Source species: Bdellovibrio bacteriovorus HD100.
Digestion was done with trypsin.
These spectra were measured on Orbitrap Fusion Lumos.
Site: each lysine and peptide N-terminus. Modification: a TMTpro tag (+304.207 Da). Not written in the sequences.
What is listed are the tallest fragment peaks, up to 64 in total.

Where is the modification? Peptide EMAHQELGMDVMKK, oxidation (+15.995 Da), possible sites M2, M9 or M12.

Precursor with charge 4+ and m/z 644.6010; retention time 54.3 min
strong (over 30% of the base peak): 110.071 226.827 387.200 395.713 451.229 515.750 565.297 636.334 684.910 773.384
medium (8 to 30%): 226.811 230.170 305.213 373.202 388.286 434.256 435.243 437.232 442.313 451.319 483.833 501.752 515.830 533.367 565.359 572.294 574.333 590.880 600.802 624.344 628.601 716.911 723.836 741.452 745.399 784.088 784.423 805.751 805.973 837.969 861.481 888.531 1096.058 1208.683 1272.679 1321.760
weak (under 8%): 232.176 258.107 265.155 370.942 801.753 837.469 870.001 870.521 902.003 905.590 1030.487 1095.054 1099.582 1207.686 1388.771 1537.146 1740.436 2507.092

Evidence: y3²⁺ at 515.830 and b10²⁺ at 723.836. Fits M12. Does not fit M9. The modification must be on M12, not on M2, to fit b5²⁺ at 451.229, b6²⁺ at 515.750 and b3 at 636.334. site: M12 | peptide: EMAHQELGMDVM(ox)KK.

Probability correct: 0.99
Explained peaks:
451.319 → y1
442.313 → y2²⁺
515.830 → y3²⁺
716.911 → y7²⁺
837.969 → y9²⁺
902.003 → y10²⁺
434.256 → b1
565.297 → b2
636.334 → b3
387.200 → b4²⁺
451.229 → b5²⁺
1030.487 → b6
515.750 → b6²⁺
572.294 → b7²⁺
600.802 → b8²⁺
723.836 → b10²⁺
483.833 → y3-CH4SO²⁺
684.910 → y7-CH4SO²⁺
805.973 → y9-CH4SO²⁺
870.001 → y10-CH4SO²⁺
628.601 → p-CH4SO⁴⁺
258.107 → int QE
110.071 → Imm-H
305.213 → cleaved tag